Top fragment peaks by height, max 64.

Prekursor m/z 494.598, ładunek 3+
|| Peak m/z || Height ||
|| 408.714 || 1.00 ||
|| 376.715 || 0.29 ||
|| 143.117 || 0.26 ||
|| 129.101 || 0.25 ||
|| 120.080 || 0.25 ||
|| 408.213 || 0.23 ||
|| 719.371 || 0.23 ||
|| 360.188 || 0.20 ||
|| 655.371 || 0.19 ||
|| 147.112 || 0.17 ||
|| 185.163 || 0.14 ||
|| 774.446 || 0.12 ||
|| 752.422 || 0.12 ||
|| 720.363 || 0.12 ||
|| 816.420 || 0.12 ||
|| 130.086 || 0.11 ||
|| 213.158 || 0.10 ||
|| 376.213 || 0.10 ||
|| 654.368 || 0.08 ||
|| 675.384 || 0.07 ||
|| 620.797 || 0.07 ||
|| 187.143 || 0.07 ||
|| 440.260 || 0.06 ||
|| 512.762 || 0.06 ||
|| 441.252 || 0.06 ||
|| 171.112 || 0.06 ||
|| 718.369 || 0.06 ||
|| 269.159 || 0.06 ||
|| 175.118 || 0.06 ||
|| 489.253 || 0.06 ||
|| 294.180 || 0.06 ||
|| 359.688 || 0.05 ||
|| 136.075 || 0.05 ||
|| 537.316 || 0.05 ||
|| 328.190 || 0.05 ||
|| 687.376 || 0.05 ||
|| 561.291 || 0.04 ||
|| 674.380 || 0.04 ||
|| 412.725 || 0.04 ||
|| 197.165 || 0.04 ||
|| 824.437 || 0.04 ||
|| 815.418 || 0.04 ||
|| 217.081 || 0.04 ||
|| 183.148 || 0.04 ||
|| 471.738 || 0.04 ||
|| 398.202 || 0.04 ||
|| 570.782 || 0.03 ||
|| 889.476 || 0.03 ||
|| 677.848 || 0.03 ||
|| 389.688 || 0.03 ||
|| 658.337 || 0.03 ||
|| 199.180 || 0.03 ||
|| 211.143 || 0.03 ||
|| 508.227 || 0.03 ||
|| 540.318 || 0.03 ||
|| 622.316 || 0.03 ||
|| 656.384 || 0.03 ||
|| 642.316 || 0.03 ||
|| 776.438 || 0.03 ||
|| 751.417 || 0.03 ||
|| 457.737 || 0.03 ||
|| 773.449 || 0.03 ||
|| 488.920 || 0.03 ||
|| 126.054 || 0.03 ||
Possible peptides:
- KLTDAEHFVFFK - 99%
Modified residues: none | Theoretical neutral mass: 1480.7715 Da | Intensity explained: 22% | Backbone bonds with an ion: 8 of 11 | Residues whose order the peaks leave open: K1-L2, T3-D4, A5-E6
Fragment assignments: y1 = 147.112; y2 = 294.180; y3 = 441.252; y4 = 540.318; y5 = 687.376; y6 = 824.437; y6(2+) = 412.725; y8(2+) = 512.762; y10(2+) = 620.797; b6 = 658.337; b7(2+) = 398.202; b8(2+) = 471.738; y1-H2O = 129.101; y1-NH3 = 130.086; b7-NH3(2+) = 389.688; prec-NH3(3+) = 488.920; F immonium = 120.080

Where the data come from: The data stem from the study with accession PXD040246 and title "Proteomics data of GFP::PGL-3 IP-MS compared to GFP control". organism=Caenorhabditis elegans. The sample: material: embryos; treatment: heat stress (26 °C); extract: GFP-Trap immunoprecipitation. Digestion of the proteins employed trypsin. MS2 spectra: HCD, acquired on Orbitrap Exploris 480.